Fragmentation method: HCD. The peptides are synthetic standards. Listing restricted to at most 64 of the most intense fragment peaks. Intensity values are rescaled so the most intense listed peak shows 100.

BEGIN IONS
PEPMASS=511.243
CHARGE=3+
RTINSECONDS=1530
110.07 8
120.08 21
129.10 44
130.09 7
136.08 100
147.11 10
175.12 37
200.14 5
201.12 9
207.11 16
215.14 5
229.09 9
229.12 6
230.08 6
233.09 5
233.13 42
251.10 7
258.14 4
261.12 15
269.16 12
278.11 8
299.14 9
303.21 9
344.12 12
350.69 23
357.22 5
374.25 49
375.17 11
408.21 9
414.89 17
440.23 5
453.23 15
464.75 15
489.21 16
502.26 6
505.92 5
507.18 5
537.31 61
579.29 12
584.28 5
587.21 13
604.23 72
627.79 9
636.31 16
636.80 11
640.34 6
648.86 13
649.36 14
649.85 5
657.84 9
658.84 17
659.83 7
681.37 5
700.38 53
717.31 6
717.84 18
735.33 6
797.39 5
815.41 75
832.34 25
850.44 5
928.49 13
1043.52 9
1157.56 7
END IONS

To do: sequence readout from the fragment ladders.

Since the precursor at m/z 511.243 has charge 3+, its neutral mass is 1530.707 Da.

y series read C-terminus first; origin at water plus a proton (19.018):
y1 175.12: +156.10 = R
y2 303.21: +128.09 = K
y3 374.25: +71.04 = A
y4 537.31: +163.06 = Y
y5 700.38: +163.07 = Y
y6 815.41: +115.03 = D
y7 928.49: +113.08 = L/I
y8 1043.52: +115.03 = D
y9 1157.56: +114.04 = N
From the end of the y ladder to the whole peptide (MH+): 374.15 = residues not identified by this step

Reading from the N-terminal end, the b series starts at a proton (1.007):
b2 261.12: +260.11 = tentatively L/I + M(+15.99), or P + Y, order unknown
b3 375.17: +114.05 = N
b4 489.21: +114.04 = N
b5 604.23: +115.02 = D
b6 717.31: +113.08 = L/I
b7 832.34: +115.03 = D

Result: [gap 260.11]NNDLDYYAKR, incomplete where a mass is shown. I and L are not distinguished.

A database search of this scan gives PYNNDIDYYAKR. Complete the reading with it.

PY accounts for the 260.11 gap (calc. 260.116).
Whole peptide: calculated 1530.710 Da, measured 1530.707.

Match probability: 99%
Peak labels: 136.08: imm(Y); 175.12: y1; 200.14: internal-AK; 201.12: internal-DI-28; 229.09: internal-NN; 229.12: internal-DI; 230.08: internal-ND; 233.13: a2; 261.12: b2; 269.16: y4^2; 278.11: internal-YN; 303.21: y2; 344.12: internal-NND; 350.69: y5^2; 357.22: y3-17; 374.25: y3; 375.17: b3; 408.21: y6^2; 464.75: y7^2; 489.21: b4; 507.18: internal-YNND; 537.31: y4; 579.29: y9^2; 587.21: b5-17; 604.23: b5; 627.79: y10-17^2; 636.31: y10^2; 700.38: y5; 717.31: b6; 717.84: y11^2; 797.39: y6-18; 815.41: y6; 832.34: b7; 928.49: y7; 1043.52: y8; 1157.56: y9